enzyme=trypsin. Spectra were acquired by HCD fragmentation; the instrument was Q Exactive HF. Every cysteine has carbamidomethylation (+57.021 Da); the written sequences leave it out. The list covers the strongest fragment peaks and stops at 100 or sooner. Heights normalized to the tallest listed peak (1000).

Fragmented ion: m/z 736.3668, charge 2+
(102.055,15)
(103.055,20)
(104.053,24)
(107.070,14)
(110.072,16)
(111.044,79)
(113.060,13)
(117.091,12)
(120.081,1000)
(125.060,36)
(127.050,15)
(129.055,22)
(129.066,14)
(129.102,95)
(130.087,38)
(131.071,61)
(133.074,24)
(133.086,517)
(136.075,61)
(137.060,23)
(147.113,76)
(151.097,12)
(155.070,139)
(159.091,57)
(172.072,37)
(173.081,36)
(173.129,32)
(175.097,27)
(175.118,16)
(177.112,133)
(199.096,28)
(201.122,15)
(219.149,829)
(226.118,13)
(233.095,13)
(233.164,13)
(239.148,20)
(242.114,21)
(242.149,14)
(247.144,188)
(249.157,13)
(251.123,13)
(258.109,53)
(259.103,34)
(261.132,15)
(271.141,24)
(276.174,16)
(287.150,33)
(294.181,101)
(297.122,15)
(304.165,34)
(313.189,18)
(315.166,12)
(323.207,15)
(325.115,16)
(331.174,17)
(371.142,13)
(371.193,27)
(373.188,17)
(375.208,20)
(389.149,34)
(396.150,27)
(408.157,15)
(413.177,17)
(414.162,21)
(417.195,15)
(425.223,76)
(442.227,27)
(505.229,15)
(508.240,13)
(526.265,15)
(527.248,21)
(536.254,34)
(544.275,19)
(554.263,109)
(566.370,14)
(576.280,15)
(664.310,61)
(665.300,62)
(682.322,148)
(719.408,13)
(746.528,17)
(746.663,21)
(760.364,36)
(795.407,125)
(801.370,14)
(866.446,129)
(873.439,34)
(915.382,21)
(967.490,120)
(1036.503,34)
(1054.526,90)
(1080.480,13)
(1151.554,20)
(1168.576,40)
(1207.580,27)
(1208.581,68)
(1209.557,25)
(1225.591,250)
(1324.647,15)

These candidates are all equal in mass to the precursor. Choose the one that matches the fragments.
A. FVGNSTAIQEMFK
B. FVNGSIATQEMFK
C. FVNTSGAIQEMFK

Option A. Number of matched b and y ions: 14 for A, 10 for B and 10 for C.

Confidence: 99%
Fragment matches: 147.113 y1 | 294.181 y2 | 425.223 y3 | 554.263 y4 | 682.322 y5 | 795.407 y6 | 866.446 y7 | 967.490 y8 | 1054.526 y9 | 1168.576 y10 | 1225.591 y11 | 1324.647 y12 | 247.144 b2 | 304.165 b3 | 129.102 y1-18 | 130.087 y1-17 | 536.254 y4-18 | 664.310 y5-18 | 665.300 y5-17 | 1036.503 y9-18 | 1151.554 y10-17 | 576.280 y10-17(2+) | 1207.580 y11-18 | 219.149 a2 | 276.174 a3 | 172.072 int GN | 242.149 int IQ | 258.109 int QE | 259.103 int GNS | 271.141 int VGN | 313.189 int AIQ | 371.193 int IQE | 389.149 int QEM | 408.157 int EMF | 442.227 int AIQE | 102.055 immonium E | 104.053 immonium M | 120.081 immonium F